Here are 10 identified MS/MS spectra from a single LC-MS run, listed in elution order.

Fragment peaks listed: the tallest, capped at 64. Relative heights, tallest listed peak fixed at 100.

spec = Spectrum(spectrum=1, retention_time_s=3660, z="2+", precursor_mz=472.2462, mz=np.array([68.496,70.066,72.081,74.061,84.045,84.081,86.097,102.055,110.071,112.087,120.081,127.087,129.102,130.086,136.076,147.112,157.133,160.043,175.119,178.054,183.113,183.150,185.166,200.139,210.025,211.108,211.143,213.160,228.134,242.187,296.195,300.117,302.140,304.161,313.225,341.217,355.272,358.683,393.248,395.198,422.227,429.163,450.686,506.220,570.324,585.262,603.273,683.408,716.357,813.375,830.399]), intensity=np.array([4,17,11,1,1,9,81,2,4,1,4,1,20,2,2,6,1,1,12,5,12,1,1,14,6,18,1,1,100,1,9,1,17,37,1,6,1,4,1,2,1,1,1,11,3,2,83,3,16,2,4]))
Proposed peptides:
1. LNLPSDER | 99%
Share of listed intensity explained: 79%
Cleavages seen: 6 of 7
Precursor neutral mass: 942.478 Da
Residues whose order the peaks leave open: S5-D6
What each peak is:
175.119,y1
304.161,y2
506.220,y4
603.273,y5
302.140,y5²⁺
716.357,y6
358.683,y6²⁺
830.399,y7
228.134,b2
341.217,b3
585.262,y5-H2O
813.375,y7-NH3
211.108,b2-NH3
200.139,a2
313.225,a3
183.150,int. LP-CO
211.143,int. LP
300.117,int. PSD
429.163,int. PSDE
70.066,imm(P)
84.045,imm(E-H2O)
86.097,imm(L/I)
102.055,imm(E)
112.087,imm(R-NH3)

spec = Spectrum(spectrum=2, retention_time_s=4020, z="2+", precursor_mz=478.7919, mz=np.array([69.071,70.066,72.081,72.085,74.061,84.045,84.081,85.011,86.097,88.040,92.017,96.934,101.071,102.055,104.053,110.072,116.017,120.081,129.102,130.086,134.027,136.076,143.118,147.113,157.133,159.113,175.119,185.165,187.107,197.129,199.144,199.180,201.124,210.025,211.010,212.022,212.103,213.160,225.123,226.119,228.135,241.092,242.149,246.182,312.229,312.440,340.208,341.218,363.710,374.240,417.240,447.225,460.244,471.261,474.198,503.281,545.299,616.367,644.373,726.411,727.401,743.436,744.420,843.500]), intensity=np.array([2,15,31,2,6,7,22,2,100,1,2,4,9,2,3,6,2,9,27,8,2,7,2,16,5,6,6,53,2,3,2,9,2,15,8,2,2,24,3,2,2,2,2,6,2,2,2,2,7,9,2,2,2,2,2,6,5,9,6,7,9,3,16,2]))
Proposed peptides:
1. IVQLEGAVK | 99%
Share of listed intensity explained: 70%
Cleavages seen: 7 of 8
Precursor neutral mass: 955.569 Da
Residues whose order the peaks leave open: G6-A7
What each peak is:
147.113,y1
246.182,y2
374.240,y4
503.281,y5
616.367,y6
744.420,y7
843.500,y8
213.160,b2
341.218,b3
129.102,y1-H2O
130.086,y1-NH3
726.411,y7-H2O
727.401,y7-NH3
363.710,y7-H2O²⁺
185.165,a2
228.135,int. VQ
242.149,int. QL
72.081,imm(V)
84.045,imm(E-H2O)
84.081,imm(K-NH3)
86.097,imm(L/I)
101.071,imm(Q)
102.055,imm(E)

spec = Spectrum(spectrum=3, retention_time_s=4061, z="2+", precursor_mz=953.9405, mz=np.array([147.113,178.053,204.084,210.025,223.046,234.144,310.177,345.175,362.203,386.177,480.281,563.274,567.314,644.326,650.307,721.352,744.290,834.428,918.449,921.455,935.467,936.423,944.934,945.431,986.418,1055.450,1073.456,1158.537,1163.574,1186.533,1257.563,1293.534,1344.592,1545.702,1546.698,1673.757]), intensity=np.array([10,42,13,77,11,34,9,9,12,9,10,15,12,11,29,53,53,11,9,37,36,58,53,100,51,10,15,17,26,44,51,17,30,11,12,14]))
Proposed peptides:
1. NRDNEDLESIASSNQSK | 99%
Share of listed intensity explained: 70%
Cleavages seen: 10 of 16
Organism: Drosophila melanogaster
Precursor neutral mass: 1905.866 Da
Residues whose order the peaks leave open: N1-D3, N4-D6, L7-E8, S13-N14
What each peak is:
147.113,y1
234.144,y2
362.203,y3
563.274,y5
650.307,y6
721.352,y7
834.428,y8
921.455,y9
1163.574,y11
386.177,b3
744.290,b6
986.418,b8
1073.456,b9
1186.533,b10
1257.563,b11
1344.592,b12
1545.702,b14
1673.757,b15
345.175,y3-NH3
1055.450,b9-H2O
1158.537,a10
944.934,p-H2O²⁺
945.431,p-NH3²⁺
1546.698,b14 13C

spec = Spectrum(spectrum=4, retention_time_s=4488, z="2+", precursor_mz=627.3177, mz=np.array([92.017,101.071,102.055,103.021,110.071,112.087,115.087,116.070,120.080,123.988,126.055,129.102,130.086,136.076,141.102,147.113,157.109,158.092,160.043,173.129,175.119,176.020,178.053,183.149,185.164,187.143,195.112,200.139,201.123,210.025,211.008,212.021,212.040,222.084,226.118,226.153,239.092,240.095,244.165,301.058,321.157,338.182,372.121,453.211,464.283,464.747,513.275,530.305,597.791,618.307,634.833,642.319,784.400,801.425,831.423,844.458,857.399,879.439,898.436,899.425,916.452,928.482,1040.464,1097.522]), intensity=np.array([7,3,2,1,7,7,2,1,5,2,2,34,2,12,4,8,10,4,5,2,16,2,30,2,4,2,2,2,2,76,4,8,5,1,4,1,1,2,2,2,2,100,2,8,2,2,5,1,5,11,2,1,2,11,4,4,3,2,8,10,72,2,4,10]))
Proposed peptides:
1. RPIYGVDDYR | 99%
Share of listed intensity explained: 51%
Cleavages seen: 5 of 9
Precursor neutral mass: 1252.621 Da
Residues whose order the peaks leave open: P2-Y4, G5-D7
What each peak is:
175.119,y1
338.182,y2
453.211,y3
1097.522,y9
530.305,b4
801.425,b7
916.452,b8
157.109,y1-H2O
158.092,y1-NH3
321.157,y2-NH3
784.400,b7-NH3
898.436,b8-H2O
899.425,b8-NH3
618.307,p-H2O²⁺
112.087,imm(R-NH3)
136.076,imm(Y)

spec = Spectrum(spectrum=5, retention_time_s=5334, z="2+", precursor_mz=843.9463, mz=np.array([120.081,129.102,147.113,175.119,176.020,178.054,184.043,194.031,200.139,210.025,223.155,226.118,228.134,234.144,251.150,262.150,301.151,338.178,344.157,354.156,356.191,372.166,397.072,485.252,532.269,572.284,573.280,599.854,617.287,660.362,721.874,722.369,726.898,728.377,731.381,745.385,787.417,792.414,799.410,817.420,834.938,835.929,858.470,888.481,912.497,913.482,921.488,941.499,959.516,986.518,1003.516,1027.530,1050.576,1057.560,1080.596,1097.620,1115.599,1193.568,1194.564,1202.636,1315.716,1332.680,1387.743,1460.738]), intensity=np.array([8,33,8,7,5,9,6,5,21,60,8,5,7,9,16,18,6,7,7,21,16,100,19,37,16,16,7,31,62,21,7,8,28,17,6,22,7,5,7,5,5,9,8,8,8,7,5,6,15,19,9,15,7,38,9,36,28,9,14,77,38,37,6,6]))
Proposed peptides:
1. SFHISGVALDKGQEAK | 99%
Share of listed intensity explained: 51%
Cleavages seen: 10 of 15
Organism: Drosophila melanogaster
Precursor neutral mass: 1685.878 Da
Residues whose order the peaks leave open: S1-F2, G6-V7, G12-A15
What each peak is:
147.113,y1
532.269,y5
660.362,y6
888.481,y8
959.516,y9
1115.599,y11
1202.636,y12
1315.716,y13
726.898,y14²⁺
372.166,b3
485.252,b4
572.284,b5
728.377,b7
799.410,b8
912.497,b9
1027.530,b10
129.102,y1-H2O
200.139,y2-H2O
941.499,y9-H2O
354.156,b3-H2O
834.938,p-H2O²⁺
223.155,int. HI-CO
228.134,int. GVA
251.150,int. HI
301.151,int. DKG
120.081,imm(F)

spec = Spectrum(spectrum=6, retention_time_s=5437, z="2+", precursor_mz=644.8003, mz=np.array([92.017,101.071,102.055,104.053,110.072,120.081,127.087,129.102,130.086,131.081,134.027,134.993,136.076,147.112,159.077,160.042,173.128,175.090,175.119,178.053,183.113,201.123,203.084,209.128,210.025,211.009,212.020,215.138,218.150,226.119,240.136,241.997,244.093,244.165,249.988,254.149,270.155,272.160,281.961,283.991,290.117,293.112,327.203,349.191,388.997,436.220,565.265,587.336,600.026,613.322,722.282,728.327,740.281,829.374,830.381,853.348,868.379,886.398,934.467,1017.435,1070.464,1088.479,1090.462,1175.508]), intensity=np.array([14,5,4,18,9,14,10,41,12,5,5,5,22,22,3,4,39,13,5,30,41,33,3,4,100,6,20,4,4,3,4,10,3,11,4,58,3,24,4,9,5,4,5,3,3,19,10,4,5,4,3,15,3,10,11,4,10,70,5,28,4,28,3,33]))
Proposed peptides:
1. ISAMGTYESMAK | 99%
Share of listed intensity explained: 64%
Cleavages seen: 11 of 11
Organism: Drosophila melanogaster
Precursor neutral mass: 1287.586 Da
Residues whose order the peaks leave open: none
What each peak is:
147.112,y1
218.150,y2
349.191,y3
436.220,y4
565.265,y5
728.327,y6
829.374,y7
886.398,y8
1017.435,y9
1088.479,y10
1175.508,y11
201.123,b2
272.160,b3
129.102,y1-H2O
130.086,y1-NH3
868.379,y8-H2O
1070.464,y10-H2O
183.113,b2-H2O
254.149,b3-H2O
173.128,a2
244.165,a3
131.081,int. SA-CO
159.077,int. SA
175.090,int. AM-CO
203.084,int. AM
290.117,int. SAM
293.112,int. YE
102.055,imm(E)
104.053,imm(M)
136.076,imm(Y)

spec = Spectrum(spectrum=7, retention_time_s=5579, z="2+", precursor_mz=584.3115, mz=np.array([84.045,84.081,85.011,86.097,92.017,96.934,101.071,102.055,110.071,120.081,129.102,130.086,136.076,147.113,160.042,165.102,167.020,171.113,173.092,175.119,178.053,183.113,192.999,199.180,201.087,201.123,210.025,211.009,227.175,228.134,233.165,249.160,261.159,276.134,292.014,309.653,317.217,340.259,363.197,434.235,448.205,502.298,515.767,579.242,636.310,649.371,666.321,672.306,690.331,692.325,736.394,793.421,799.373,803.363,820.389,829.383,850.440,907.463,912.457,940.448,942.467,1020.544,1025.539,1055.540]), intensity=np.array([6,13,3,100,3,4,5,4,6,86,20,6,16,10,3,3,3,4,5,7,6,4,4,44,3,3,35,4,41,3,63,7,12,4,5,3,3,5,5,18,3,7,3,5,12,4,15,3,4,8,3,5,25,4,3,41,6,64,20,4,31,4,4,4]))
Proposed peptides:
1. FLGGGSFGQVAK | 99%
Share of listed intensity explained: 51%
Cleavages seen: 9 of 11
Organism: Drosophila melanogaster
Precursor neutral mass: 1166.608 Da
Residues whose order the peaks leave open: G8-Q9, V10-A11
What each peak is:
147.113,y1
317.217,y3
502.298,y5
649.371,y6
736.394,y7
793.421,y8
850.440,y9
907.463,y10
1020.544,y11
261.159,b2
666.321,b7
129.102,y1-H2O
130.086,y1-NH3
201.123,y2-NH3
233.165,a2
171.113,int. LG
228.134,int. QV
84.045,imm(Q-NH3)
84.081,imm(K-NH3)
86.097,imm(L/I)
101.071,imm(Q)
120.081,imm(F)

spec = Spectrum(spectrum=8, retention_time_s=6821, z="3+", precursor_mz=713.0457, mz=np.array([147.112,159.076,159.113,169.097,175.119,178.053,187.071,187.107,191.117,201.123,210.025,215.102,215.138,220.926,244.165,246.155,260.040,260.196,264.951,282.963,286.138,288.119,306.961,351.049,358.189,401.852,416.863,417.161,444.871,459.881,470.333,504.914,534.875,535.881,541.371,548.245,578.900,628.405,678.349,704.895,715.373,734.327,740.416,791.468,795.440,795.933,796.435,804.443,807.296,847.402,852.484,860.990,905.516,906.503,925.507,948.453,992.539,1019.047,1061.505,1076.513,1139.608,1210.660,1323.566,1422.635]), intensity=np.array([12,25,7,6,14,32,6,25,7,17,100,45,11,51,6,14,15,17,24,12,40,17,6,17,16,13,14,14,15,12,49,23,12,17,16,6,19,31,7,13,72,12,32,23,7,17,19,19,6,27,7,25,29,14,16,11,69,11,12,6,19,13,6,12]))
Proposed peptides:
1. TGEELQAAEDKINHLNKVK | 90%
Share of listed intensity explained: 17%
Cleavages seen: 7 of 18
Precursor neutral mass: 2136.115 Da
Residues whose order the peaks leave open: T1-G2, A8-V18
What each peak is:
147.112,y1
704.895,y12²⁺
740.416,y13²⁺
804.443,y14²⁺
860.990,y15²⁺
925.507,y16²⁺
159.076,b2
288.119,b3
417.161,b4
795.440,y14-H2O²⁺
795.933,y14-NH3²⁺
852.484,y15-NH3²⁺
796.435,y14-NH3²⁺ 13C

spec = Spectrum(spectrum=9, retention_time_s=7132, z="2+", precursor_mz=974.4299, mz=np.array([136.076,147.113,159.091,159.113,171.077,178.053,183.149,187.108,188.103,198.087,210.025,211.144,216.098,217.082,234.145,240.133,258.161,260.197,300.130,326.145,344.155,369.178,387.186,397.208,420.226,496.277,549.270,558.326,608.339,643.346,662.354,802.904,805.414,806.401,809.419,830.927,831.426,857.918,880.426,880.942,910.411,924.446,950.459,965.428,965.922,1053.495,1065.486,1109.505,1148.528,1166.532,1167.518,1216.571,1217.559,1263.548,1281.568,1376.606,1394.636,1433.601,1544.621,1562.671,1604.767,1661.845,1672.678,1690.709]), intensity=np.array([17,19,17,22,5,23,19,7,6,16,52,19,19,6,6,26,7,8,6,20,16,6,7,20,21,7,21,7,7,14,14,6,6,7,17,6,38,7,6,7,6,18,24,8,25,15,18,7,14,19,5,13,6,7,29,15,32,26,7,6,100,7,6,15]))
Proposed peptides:
1. EKEQGC(cam)YEDFIEC(cam)LK | 99%
Share of listed intensity explained: 31%
Cleavages seen: 13 of 14
Precursor neutral mass: 1946.845 Da
Residues whose order the peaks leave open: E1-K2
What each peak is:
147.113,y1
260.197,y2
420.226,y3
549.270,y4
662.354,y5
809.419,y6
924.446,y7
1053.495,y8
1216.571,y9
1376.606,y10
1433.601,y11
1690.709,y13
387.186,b3
1544.621,y12-NH3
1672.678,y13-H2O
240.133,b2-H2O
369.178,b3-H2O
965.428,p-H2O²⁺
965.922,p-NH3²⁺
136.076,imm(Y)

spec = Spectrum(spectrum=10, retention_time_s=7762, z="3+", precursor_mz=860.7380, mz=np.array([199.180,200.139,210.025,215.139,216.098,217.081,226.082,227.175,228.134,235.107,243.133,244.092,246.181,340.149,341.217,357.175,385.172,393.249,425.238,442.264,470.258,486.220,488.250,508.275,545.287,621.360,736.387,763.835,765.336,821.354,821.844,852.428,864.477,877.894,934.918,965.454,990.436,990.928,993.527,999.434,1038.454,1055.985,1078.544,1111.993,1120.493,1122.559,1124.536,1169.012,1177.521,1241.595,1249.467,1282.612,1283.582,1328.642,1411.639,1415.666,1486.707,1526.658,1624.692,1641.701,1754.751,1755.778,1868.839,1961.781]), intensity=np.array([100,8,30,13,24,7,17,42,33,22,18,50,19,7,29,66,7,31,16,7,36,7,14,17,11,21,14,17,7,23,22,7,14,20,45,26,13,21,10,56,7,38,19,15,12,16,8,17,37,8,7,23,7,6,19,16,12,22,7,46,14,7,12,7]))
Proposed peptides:
1. ILNELENIDDEC(cam)EEKDIDFVK | 99%
Share of listed intensity explained: 79%
Cleavages seen: 18 of 20
Organism: Drosophila melanogaster
Precursor neutral mass: 2579.192 Da
Residues whose order the peaks leave open: V20-K21
What each peak is:
246.181,y2
393.249,y3
508.275,y4
621.360,y5
736.387,y6
864.477,y7
993.527,y8
1122.559,y9
1282.612,y10
1411.639,y11
1526.658,y12
763.835,y12²⁺
1641.701,y13
821.354,y13²⁺
1754.751,y14
877.894,y14²⁺
1868.839,y15
934.918,y15²⁺
999.434,y16²⁺
1055.985,y17²⁺
1120.493,y18²⁺
1177.521,y19²⁺
227.175,b2
341.217,b3
470.258,b4
1624.692,y13-NH3
990.436,y16-H2O²⁺
990.928,y16-NH3²⁺
1111.993,y18-NH3²⁺
1169.012,y19-NH3²⁺
199.180,a2
442.264,a4
200.139,int. LN-CO
215.139,int. EL-CO
216.098,int. NE-CO
226.082,int. NE-H2O
228.134,int. LN
243.133,int. EL
244.092,int. NE
357.175,int. LNE
486.220,int. NELE

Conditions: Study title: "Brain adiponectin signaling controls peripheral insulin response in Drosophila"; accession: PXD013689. Biological source: Drosophila melanogaster. The sample: material: whole larvae lysate; extract: anti-Myc immunoprecipitation. The peptides come from proteins digested with trypsin. Mass spectrometer: Q Exactive.